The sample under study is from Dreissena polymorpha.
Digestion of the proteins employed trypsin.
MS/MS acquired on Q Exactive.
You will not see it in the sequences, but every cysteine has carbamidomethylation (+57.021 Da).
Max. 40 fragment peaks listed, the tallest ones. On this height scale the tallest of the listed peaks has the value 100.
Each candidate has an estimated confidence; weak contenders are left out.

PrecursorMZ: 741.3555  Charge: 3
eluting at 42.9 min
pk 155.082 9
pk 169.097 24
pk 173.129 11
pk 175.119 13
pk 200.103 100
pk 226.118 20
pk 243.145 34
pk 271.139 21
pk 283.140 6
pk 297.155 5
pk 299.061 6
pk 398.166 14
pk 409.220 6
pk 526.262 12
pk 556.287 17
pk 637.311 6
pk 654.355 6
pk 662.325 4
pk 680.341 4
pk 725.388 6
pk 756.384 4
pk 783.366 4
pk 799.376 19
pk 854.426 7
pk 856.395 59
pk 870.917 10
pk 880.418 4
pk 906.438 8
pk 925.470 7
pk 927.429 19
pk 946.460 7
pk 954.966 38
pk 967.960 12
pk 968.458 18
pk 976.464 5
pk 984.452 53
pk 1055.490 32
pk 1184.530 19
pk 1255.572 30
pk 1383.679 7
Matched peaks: no assignments
Proposed sequence: no confident match